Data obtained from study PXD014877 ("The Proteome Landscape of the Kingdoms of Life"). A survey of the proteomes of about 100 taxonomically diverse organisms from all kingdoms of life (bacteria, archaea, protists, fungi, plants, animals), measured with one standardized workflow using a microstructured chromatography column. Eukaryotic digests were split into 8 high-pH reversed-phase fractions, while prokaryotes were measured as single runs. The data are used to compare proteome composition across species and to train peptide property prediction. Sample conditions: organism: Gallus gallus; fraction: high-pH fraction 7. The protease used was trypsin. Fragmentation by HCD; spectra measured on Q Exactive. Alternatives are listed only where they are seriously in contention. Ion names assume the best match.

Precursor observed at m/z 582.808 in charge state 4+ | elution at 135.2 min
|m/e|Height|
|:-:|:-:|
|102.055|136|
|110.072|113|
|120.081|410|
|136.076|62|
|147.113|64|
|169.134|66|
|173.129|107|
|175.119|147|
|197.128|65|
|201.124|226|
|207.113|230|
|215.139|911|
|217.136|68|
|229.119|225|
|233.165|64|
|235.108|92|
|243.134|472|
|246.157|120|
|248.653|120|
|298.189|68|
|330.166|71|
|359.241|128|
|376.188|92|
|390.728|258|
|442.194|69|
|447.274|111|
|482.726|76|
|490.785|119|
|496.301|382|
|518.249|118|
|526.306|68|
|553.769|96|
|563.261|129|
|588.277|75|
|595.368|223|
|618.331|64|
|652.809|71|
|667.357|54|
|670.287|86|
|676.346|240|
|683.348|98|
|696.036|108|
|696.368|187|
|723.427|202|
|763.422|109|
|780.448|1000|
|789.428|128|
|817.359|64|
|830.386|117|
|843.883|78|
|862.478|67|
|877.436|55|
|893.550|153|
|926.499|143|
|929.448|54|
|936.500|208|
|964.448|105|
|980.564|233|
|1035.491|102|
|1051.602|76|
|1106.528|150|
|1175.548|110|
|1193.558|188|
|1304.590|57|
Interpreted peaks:
* 175.119 = y1 +R
* 246.157 = y2 +A
* 359.241 = y3 +L
* 496.301 = y4 +H
* 248.653 = y4^2
* 595.368 = y5 +V
* 298.189 = y5^2
* 723.427 = y6 +Q
* 780.448 = y7 +G
* 390.728 = y7^2
* 447.274 = y8^2 +I
* 980.564 = y9 +S
* 490.785 = y9^2
* 1051.602 = y10 +A
* 526.306 = y10^2
* 926.499 = y17^2
* 696.036 = y19^3 +SF
* 243.134 = b2 +LE
* 330.166 = b3 +S
* 763.422 = y7-NH3
* 215.139 = a2
* 173.129 = SI-CO internal
* 201.124 = SI internal
* 207.113 = SF-CO internal
* 235.108 = SF internal
* 102.055 = immonium E
* 110.072 = immonium H
* 120.081 = immonium F
* 696.368 = y19^3 M+1
Ranking:
  LESFEERPFAAASIGQVHLAR - near certain, 99%
Modified residues: none | Molecular formula: C104H162N30O31 | Theoretical neutral mass: 2327.2022 Da | Share of listed intensity explained: 65% | Cleavages seen: 13 of 20 | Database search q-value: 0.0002 | Protein's organism: Gallus gallus | Measured neutral mass: 2327.203 Da | Residues whose order the peaks leave open: L1-E2, E5-A11
Further peaks fit a co-eluting peptide: VEFILEQMR/2 at m/z 582.81, with b2 229.119, b3 376.188, y4 563.261, y5 676.346, y6 789.428, y7 936.500